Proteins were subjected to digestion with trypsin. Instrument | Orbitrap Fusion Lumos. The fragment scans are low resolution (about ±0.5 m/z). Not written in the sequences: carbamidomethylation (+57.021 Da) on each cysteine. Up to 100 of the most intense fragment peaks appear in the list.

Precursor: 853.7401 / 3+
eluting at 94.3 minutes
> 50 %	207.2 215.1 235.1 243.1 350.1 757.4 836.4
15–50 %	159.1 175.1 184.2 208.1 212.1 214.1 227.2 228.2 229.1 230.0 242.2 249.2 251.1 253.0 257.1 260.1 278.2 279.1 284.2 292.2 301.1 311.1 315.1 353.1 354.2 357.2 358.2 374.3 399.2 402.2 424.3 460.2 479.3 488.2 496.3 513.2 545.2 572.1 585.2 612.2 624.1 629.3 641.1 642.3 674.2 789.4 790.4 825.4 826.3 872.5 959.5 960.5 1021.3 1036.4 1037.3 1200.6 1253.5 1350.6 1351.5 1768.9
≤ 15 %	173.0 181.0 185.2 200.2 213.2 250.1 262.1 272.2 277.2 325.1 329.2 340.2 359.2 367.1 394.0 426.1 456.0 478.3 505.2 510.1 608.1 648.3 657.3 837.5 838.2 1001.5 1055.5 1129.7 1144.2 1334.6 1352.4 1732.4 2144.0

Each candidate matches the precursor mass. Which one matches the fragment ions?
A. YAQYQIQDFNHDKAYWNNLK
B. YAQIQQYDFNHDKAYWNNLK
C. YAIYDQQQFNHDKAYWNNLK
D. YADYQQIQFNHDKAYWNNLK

D, that is, YADYQQIQFNHDKAYWNNLK. b and y ion matches: 8 for A, 8 for B, 8 for C and 12 for D.

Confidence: near certain, 99%
Annotated peaks:
y2+: 260.1
y3+: 374.3
y4+: 488.2
y5+: 674.2
b2+: 235.1
b3+: 350.1
b4+: 513.2
b5+: 641.1
y2-H2O+: 242.2
y2-NH3+: 243.1
y3-NH3+: 357.2
y5-NH3+: 657.3
a2+: 207.2
y8+ or b16++: 1036.4
immonium W: 159.1